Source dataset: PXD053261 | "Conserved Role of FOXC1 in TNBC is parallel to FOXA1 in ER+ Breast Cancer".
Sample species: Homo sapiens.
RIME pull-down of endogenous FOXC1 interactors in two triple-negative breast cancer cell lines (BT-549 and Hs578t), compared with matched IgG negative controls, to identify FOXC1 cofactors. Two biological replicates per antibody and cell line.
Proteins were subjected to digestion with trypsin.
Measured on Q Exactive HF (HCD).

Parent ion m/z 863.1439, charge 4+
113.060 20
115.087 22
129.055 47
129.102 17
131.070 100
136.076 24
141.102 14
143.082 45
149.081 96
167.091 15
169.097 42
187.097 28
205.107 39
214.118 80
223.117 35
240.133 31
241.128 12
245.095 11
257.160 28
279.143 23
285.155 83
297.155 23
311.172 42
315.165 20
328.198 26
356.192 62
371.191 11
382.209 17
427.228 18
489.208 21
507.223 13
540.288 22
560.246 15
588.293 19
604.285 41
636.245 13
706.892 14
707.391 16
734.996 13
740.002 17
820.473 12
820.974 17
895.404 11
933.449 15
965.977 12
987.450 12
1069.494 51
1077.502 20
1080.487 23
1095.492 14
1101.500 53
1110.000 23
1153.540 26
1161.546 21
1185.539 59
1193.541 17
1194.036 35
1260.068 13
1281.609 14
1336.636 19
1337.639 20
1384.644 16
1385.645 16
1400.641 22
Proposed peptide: AAAAAAGGGYTAM[Oxidation]PAPMSVYSHPAHAEQYPGGM[Oxidation]AR
Confidence: highly likely, 85%
Also possible: none
Modifications: oxidation on M13 and oxidation on M33
Calculated mass: 3448.5387 Da
Error: +2.3 ppm
Explained intensity: 44%
Bond coverage: 13 of 34
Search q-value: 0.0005
Source protein: Forkhead box protein C1 (FOXC1, Q12948)
Species: Homo sapiens
Residues the ladder does not order: G7-A12, P14-A15, P16-M17, S18-H22, P23-H25, A26-E27, Q28-Y29, P30-R35
Annotation:
| m/z | ion |
|---|---|
| 115.087 | a2 |
| 136.076 | immonium Y |
| 143.082 | b2 |
| 214.118 | b3 |
| 257.160 | a4 |
| 285.155 | b4 |
| 328.198 | a5 |
| 356.192 | b5 |
| 427.228 | b6 |
| 540.288 | y6-64 |
| 604.285 | y6 |
| 895.404 | y8 |
| 933.449 | b12 |
| 987.450 | y18^2 |
| 1069.494 | y20-64^2 |
| 1080.487 | b13 |
| 1095.492 | y10 |
| 1101.500 | y20^2 |
| 1153.540 | y22-64^2 |
| 1185.539 | y22^2 |
| 1336.636 | y13-64 |
| 1337.639 | y13-64 M+1 |
| 1400.641 | y13 |